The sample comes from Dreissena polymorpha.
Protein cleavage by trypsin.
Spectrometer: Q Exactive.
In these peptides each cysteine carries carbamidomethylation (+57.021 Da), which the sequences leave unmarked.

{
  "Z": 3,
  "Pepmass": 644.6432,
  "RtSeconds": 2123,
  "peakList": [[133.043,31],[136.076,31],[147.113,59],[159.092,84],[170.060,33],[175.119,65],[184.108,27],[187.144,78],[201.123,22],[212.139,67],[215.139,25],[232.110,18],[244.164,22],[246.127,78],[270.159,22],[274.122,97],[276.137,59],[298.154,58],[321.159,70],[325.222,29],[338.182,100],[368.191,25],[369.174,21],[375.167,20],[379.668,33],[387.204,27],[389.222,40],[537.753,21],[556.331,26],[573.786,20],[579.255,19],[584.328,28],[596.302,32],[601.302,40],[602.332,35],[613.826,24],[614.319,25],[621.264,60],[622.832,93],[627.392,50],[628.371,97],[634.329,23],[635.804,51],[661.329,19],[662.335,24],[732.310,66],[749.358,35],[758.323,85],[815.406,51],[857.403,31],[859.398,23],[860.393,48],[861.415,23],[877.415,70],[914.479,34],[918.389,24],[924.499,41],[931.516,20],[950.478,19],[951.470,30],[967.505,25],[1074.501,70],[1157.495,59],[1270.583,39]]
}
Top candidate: M[Oxidation]KICILGDQVHCDQAK
ID confidence: very strong
PTMs: oxidation on M1
Formula: C79H134N24O26S3
Theoretical neutral mass: 1930.9063 Da
Error: +0.7 ppm
Matched intensity: 29%
Source protein: Ribosomal protein (DPMN_054621, A0A9D4CQ79)
Residues: 58-73
Protein's organism: Dreissena polymorpha
Measured neutral mass: 1930.908 Da
Order taken from the database: M1-K2, C4-I5, G7-Q9, C12-A15
Interpreted peaks:
| m/z | ion |
|---|---|
| 147.11 | y1 +K |
| 621.26 | y5 |
| 758.32 | y6 +H |
| 379.67 | y6 2+ |
| 857.40 | y7 +V |
| 1157.50 | y10 +GDQ |
| 579.26 | y10 2+ |
| 1270.58 | y11 +L |
| 635.80 | y11 2+ |
| 276.14 | b2 +M[Oxidation]K |
| 389.22 | b3 +I |
| 662.34 | b5 +CI |
| 201.12 | y2-NH3 |
| 212.14 | b2-CH4SO |
| 325.22 | b3-CH4SO |
| 815.41 | b7-NH3 |
| 387.20 | internal ICI |
| 133.04 | imm. C(cam) |